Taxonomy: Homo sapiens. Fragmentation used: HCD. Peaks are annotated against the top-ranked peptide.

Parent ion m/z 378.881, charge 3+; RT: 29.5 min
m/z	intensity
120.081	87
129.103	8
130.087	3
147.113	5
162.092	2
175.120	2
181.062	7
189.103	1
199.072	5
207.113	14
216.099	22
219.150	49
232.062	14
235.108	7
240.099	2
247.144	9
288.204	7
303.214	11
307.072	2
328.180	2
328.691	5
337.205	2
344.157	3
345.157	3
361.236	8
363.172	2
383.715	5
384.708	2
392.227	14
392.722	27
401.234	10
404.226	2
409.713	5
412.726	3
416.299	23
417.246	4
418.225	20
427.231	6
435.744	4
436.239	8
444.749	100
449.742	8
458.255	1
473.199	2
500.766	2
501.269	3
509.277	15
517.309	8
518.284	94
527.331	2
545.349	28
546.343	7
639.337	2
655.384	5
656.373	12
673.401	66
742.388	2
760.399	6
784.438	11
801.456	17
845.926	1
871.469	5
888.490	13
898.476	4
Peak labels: y7++ 444.749, y8++ 518.284, immonium F 120.081, y5 673.401, a2 219.150, y6-NH3++ 392.722, y3 416.299, internal SQ 216.099, y6 801.456, y8-H2O++ 509.277, y6-H2O++ 392.227, internal FS-CO 207.113, y7 888.490, y5-NH3 656.373, y6-NH3 784.438, y2 303.214, y6++ 401.234, b2 247.144, y7-NH3++ 436.239, y1-H2O 129.103, internal FS 235.108, y1 147.113, y5-H2O 655.384, y5-NH3++ 328.691, y7-NH3 871.469, y7-H2O++ 435.744, y1-NH3 130.087, internal SQQ 344.157, y5++ 337.205, y4-H2O 527.331, internal SQQE 473.199
Potential peptides:
1) VFSQQELRK, 99%
Modifications: none
Elemental formula: C50H83N15O15
Theoretical neutral mass: 1133.6193 Da
Species: Homo sapiens
Measured neutral mass: 1133.621 Da
Stretches of unproven order: Q5-E6